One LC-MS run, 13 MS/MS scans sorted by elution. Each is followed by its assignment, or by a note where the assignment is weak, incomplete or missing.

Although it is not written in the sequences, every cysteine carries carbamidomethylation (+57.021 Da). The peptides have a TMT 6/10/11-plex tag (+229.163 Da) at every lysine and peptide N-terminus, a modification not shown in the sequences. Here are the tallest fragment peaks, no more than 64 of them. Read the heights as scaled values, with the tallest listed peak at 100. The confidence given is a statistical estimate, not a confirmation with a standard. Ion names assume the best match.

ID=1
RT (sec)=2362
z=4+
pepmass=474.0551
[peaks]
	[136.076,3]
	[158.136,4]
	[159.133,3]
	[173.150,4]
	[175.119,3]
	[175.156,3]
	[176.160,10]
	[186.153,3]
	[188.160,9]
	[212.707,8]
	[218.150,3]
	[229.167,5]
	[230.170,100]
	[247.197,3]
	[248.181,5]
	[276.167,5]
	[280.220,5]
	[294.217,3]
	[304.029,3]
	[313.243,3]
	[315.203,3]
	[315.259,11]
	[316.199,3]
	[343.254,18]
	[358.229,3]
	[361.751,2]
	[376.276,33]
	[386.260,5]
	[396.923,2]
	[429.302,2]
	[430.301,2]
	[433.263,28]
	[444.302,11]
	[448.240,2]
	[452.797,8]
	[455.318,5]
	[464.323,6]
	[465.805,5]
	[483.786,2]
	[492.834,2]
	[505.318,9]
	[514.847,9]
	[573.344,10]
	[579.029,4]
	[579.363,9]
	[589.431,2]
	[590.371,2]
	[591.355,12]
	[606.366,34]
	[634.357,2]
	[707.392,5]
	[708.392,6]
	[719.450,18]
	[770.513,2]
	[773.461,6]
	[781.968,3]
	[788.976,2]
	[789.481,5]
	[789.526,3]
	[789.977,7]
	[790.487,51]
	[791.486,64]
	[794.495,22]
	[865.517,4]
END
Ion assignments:
immonium Y 136.076
intact tag 230.170
b1++ 294.217
y1 376.276
b3++ 433.263
y2-H2O 455.318
y4++ 464.323
b4++ 483.786
y5++ 514.847
b3 865.517
Best match: KYDTPKPK (fairly confident)
Protein match: Translocon-associated protein subunit beta (Ssr2, Q9CPW5); Measured neutral mass: 1892.191 Da

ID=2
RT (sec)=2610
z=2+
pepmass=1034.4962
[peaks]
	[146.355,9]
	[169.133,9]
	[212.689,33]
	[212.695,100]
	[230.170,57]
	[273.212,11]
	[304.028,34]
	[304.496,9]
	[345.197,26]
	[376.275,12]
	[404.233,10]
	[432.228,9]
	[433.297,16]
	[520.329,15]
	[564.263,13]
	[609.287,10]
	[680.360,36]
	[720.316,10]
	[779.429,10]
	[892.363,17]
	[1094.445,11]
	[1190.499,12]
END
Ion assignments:
intact tag 230.170
b1 345.197
y1 376.275
a2 404.233
b2 432.228
y2 433.297
y3 520.329
a3 564.263
y4 680.360
b4 720.316
y5 779.429
b6 892.363
b10 1190.499
Best match: DSCQGDSGGPVVCSGK (confident)
Protein match: Serine protease 1 (PRSS1, P00760); Measured neutral mass: 2066.978 Da

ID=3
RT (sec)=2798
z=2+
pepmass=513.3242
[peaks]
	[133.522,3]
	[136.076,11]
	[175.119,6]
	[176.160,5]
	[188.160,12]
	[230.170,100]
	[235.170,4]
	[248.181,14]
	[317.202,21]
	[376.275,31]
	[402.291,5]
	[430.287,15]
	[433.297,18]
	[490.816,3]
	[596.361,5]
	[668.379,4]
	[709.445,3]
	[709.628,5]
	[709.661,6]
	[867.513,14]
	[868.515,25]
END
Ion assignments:
y1 175.119
intact tag 230.170
b1 317.202
a2 402.291
b2 430.287
y5 596.361
y6 709.445
Best match: SLPPARR (tentative)
Measured neutral mass: 1024.634 Da

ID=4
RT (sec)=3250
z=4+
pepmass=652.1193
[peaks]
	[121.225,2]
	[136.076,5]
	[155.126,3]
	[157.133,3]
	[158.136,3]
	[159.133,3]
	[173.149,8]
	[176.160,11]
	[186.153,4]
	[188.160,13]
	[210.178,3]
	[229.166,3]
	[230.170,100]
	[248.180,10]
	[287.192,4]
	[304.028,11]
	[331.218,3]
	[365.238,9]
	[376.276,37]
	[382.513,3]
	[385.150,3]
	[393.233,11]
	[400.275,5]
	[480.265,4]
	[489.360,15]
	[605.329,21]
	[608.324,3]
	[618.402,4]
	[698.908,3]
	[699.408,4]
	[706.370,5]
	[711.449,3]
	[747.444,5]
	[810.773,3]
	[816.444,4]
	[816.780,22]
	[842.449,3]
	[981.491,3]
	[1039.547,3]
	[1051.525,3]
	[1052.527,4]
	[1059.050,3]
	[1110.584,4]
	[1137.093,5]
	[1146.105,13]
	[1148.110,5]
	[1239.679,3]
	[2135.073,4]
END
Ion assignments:
immonium Y 136.076
intact tag 230.170
a1 365.238
y1 376.276
b1 393.233
b2 480.265
y2 489.360
b6++ 605.329
b3 608.324
y3 618.402
y7++ 698.908
y7++ 13C 699.408
b11+++ 706.370
y4 747.444
y6 1039.547
b11++ 1059.050
Best match: YSQKEDKYEEEIK (confident)
Measured neutral mass: 2604.448 Da

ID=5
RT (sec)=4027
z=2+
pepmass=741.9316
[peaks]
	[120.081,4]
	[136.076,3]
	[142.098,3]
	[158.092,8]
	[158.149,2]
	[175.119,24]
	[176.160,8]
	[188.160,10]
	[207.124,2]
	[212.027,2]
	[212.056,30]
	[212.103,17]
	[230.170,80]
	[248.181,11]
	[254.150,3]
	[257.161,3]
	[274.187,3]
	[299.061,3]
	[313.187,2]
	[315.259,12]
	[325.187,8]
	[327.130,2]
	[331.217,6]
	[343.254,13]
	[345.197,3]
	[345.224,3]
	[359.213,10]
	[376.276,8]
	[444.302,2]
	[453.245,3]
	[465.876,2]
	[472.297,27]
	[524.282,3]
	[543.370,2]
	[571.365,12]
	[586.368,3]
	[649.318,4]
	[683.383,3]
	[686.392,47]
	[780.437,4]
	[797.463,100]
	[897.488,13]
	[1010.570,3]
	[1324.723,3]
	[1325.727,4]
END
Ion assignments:
y1-NH3 158.092
y1 175.119
internal PN 212.103
intact tag 230.170
y2-NH3 257.161
y2 274.187
internal IQA 313.187
a1 315.259
internal PNI 325.187
internal DPN 327.130
b1 343.254
y3 345.224
a2 444.302
internal PNIQ 453.245
b2 472.297
internal PNIQA 524.282
a3 543.370
b3 571.365
y5 586.368
y6-NH3 683.383
b4 686.392
y7-NH3 780.437
y7 797.463
b6 897.488
b7 1010.570
Best match: LEVDPNIQAVR (fairly confident)
Protein match: Keratin, type II cytoskeletal 8 (Krt8, P11679); Measured neutral mass: 1481.849 Da

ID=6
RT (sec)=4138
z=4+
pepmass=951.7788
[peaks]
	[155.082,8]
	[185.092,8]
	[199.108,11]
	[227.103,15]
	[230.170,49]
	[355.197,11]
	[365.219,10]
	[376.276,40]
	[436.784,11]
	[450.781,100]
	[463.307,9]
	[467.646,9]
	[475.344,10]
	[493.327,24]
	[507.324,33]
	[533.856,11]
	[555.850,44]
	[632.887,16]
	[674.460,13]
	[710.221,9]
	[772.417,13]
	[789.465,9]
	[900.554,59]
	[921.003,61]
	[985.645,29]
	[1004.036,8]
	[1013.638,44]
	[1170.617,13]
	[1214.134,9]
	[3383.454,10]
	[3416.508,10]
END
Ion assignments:
internal PG 155.082
internal SP 185.092
internal TP 199.108
internal PE 227.103
intact tag 230.170
internal PGLS 355.197
internal LPPG 365.219
y1 376.276
b4++ 450.781
y2 463.307
b5++ 507.324
b6++ 555.850
b8++ 632.887
b2 674.460
y13++ 772.417
b4 900.554
y16++ 921.003
a5 985.645
b5 1013.638
y21++ 1170.617
y22++ 1214.134
Best match: SKPELPPGLSPEATTPVTPSRPEGGETGLSK (fairly confident)
Protein match: Partner of Y14 and mago (Pym1, Q8CHP5); Measured neutral mass: 3803.086 Da

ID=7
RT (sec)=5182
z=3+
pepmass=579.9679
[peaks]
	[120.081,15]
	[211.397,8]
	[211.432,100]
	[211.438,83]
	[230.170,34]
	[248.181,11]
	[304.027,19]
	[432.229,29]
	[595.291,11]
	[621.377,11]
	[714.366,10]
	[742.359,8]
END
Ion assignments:
immonium F 120.081
intact tag 230.170
b2 432.229
b3 595.291
y4 621.377
a4 714.366
b4 742.359
Best match: SDYFMPFSTGK (fairly confident)
Measured neutral mass: 1736.882 Da

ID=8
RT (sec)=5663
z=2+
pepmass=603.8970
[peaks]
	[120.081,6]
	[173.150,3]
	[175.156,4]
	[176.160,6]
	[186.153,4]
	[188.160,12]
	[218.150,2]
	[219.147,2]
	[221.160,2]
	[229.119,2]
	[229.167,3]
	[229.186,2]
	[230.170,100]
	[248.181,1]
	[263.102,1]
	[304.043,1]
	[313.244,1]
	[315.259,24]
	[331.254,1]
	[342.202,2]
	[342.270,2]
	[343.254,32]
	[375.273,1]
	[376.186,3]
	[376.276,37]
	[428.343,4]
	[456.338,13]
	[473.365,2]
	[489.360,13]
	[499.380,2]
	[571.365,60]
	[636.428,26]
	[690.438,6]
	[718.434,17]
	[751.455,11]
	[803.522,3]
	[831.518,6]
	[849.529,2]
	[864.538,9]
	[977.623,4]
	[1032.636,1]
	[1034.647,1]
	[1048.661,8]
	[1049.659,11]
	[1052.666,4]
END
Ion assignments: no ion series assigned
Best match: no reliable match
Measured neutral mass: 1205.779 Da

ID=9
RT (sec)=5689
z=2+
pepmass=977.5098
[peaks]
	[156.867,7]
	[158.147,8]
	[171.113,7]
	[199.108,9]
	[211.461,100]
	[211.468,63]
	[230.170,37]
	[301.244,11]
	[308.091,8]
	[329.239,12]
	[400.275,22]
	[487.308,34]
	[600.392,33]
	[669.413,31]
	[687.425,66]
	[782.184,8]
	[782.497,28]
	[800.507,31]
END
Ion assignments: no ion series assigned
Best match: no reliable match
Measured neutral mass: 1953.005 Da

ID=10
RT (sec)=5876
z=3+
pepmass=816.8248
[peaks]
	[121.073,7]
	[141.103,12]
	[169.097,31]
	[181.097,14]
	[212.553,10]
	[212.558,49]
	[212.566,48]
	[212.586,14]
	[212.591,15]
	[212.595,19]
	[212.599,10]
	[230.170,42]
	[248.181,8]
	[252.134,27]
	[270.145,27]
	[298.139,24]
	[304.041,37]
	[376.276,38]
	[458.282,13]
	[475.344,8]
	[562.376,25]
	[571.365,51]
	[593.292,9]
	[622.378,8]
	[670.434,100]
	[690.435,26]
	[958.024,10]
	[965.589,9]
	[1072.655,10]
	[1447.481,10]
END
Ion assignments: no ion series assigned
Best match: no reliable match
Measured neutral mass: 2447.453 Da

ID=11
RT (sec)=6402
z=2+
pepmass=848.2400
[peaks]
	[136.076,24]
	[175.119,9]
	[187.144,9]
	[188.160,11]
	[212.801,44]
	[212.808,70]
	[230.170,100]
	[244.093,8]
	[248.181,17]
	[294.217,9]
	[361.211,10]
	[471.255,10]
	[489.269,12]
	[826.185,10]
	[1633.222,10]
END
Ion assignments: no ion series assigned
Best match: no peptide assigned
Measured neutral mass: 1694.465 Da

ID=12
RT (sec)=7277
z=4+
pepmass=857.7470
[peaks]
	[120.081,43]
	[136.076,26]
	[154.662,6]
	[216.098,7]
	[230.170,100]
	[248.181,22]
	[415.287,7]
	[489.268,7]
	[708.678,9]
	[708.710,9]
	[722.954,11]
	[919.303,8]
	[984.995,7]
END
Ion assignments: no ion series assigned
Best match: unknown
Measured neutral mass: 3426.959 Da

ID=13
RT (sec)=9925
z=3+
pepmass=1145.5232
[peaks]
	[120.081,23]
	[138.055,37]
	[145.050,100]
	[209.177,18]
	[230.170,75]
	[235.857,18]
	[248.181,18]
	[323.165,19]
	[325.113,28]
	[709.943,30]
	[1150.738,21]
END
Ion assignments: no ion series assigned
Best match: no confident match
Measured neutral mass: 3433.548 Da

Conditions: Sample origin: Mus musculus. Mice were colonized from birth with the minimal microbiota Oligo-MM with or without Extibacter muris and fed a low-fat or high-fat diet for eight weeks. Liver proteomes were measured by TMT-labelled untargeted proteomics to assess the effect of E. muris colonization. Recorded for this sample: material: liver. Digestion was done with trypsin. Instrument: Q Exactive HF.